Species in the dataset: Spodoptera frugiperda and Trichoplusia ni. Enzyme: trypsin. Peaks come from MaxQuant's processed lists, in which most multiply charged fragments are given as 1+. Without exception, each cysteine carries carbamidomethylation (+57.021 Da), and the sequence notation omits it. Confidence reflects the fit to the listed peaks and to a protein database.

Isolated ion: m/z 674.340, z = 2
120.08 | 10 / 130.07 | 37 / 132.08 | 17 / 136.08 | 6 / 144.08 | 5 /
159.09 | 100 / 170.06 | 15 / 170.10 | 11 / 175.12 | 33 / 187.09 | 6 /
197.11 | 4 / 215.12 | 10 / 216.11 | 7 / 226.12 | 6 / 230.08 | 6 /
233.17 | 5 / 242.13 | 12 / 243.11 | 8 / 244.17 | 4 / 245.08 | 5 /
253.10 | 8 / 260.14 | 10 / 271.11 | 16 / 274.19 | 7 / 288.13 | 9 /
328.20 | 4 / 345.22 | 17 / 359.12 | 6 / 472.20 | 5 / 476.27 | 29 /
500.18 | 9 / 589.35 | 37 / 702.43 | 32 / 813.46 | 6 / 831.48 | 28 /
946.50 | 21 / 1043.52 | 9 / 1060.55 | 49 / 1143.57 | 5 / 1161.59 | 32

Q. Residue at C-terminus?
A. It is arginine (R).

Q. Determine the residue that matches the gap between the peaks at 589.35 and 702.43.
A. With a residue mass of 113.08, leucine or isoleucine (L/I) matches the gap of 113.08.

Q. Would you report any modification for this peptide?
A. No modification to report.

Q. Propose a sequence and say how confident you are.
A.
- WTNDELLMAVR: secure

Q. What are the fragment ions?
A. 159.09 [imm W], 1060.55 [y9], 589.35 [y5], 175.12 [y1], 702.43 [y6], 1161.59 [y10], 476.27 [y4], 831.48 [y7], 946.50 [y8], 345.22 [y3], 260.14 [a2], 1043.52 [y9-NH3], 500.18 [b4-NH3], 288.13 [b2], 274.19 [y2], 359.12 [int NDE], 230.08 [int ND], 813.46 [y7-H2O], 1143.57 [y10-H2O], 245.08 [int DE], 328.20 [y3-NH3]